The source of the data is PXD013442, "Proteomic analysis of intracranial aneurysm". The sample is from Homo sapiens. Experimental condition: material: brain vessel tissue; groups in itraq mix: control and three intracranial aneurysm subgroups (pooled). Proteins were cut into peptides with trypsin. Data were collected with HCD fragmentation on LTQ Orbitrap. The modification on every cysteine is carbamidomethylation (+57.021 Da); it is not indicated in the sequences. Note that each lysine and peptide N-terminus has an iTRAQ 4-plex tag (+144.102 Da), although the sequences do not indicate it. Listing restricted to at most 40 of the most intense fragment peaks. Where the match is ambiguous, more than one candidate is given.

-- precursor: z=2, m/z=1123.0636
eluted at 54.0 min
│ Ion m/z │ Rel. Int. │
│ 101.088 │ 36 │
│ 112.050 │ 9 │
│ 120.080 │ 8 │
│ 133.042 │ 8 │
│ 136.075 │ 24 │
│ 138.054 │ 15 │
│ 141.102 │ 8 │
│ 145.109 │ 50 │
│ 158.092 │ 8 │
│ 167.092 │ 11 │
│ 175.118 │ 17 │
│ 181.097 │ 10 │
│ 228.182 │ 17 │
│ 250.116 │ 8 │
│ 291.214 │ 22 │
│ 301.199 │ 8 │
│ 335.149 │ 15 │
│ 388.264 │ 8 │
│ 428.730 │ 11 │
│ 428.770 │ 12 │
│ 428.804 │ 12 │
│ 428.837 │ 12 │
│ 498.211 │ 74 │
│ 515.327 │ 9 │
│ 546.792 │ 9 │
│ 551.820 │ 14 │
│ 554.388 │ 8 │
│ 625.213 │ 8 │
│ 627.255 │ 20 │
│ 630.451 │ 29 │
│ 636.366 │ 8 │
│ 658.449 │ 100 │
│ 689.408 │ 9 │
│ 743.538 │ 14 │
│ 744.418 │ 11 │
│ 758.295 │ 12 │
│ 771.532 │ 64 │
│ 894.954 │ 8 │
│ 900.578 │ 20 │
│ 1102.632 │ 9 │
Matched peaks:
- 175.118: y1
- 335.149: y2
- 498.211: y3
- 627.255: y4
- 758.295: y5
- 658.449: b3
- 771.532: b4
- 900.578: b5
- 1102.632: b7
- 744.418: b11^2+
- 158.092: y1-17
- 630.451: a3
- 743.538: a4
- 515.327: internal-KLE
- 133.042: Imm-C(cam)
- 136.075: Imm-Y
- 145.109: tag ion
Interpretation: IQKLESDVSAQMEYCR
Match probability: 99%
Alternatives: none close
Precursor error: +0.2 ppm; Backbone bonds with an ion: 9 of 15; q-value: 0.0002; Species: Homo sapiens; Precursor neutral mass: 2244.113 Da